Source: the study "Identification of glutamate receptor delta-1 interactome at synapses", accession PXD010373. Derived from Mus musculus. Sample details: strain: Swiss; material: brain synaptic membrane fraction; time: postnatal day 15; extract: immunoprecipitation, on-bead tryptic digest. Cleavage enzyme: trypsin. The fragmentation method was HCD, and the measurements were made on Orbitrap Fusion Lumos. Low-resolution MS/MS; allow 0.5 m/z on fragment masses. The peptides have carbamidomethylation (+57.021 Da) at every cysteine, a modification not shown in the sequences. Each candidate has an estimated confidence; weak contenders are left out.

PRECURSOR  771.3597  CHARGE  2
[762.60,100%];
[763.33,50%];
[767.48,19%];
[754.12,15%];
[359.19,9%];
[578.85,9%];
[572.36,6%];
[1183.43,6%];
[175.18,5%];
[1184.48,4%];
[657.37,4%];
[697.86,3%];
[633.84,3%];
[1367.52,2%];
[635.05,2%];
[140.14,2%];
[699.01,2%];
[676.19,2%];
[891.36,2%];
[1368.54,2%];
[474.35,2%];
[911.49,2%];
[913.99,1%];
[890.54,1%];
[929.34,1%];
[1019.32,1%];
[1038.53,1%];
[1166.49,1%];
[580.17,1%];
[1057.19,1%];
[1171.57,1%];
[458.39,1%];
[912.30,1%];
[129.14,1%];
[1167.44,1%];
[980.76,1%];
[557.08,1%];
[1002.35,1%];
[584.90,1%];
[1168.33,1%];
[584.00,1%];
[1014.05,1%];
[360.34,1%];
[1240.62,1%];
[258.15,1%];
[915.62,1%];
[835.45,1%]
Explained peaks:
* 762.60 = parent-H2O++
* 763.33 = parent-NH3++
* 359.19 = y3
* 578.85 = y9++
* 1183.43 = b9
* 175.18 = y1
* 1184.48 = b9 iso1
* 1367.52 = b11
* 1368.54 = b11 iso1
* 360.34 = y3 iso1
Best candidate: QQEHEMERDAIR 99%
Theoretical neutral mass: 1540.7052 Da; Matched intensity: 67%; Bond coverage: 3 of 11; Protein match: Large ribosomal subunit protein mL40 (Mrpl40, Q9Z2Q5); Protein positions: 126-137; Species: Mus musculus